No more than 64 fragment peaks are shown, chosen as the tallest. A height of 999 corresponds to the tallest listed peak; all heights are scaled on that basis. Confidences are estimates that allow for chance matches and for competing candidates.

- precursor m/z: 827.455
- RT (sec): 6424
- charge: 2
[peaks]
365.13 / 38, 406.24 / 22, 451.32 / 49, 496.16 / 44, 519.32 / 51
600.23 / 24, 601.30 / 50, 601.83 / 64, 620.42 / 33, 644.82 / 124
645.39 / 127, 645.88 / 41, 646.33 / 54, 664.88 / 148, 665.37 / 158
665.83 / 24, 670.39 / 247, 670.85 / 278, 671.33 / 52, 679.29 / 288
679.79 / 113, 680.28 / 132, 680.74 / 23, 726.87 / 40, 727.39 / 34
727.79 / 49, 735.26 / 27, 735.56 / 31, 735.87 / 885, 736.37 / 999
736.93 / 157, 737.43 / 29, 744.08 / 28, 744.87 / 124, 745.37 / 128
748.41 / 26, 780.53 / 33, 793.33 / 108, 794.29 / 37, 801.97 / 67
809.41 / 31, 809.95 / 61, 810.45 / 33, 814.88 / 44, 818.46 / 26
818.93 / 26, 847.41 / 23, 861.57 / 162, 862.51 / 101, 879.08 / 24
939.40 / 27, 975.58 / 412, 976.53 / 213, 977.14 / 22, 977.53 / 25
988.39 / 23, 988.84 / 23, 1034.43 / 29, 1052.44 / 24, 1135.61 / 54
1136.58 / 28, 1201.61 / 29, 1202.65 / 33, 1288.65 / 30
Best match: (+304.21)-TLTQLNPESSLF - 90%
Calculated monoisotopic mass: 1652.8946 Da | Matched intensity: 25% | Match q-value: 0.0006 | Precursor neutral mass: 1652.895 Da | Specificity: one end was not made by the enzyme
Peak assignments:
y6	679.29
y7	793.33
y9	1034.43
y10	1135.61
b1	406.24
b2	519.32
b3	620.42
b4	748.41
b5	861.57
b6	975.58
b8	1201.61
b9	1288.65
p-18(2+)	818.46
y7+i	794.29
b5+i	862.51
b6+i	976.53
y10+i	1136.58

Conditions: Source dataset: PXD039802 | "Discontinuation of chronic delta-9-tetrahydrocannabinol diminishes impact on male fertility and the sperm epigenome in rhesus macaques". The sample derives from Macaca mulatta. Recorded for this sample: run type: fraction series; material: seminal fluid; mixed conditions: pre-THC, moderate THC, heavy THC and post-discontinuation samples plus pooled reference. Protein digestion was performed with trypsin. The instrument was Orbitrap Fusion. Fragment tolerance: 0.5 m/z.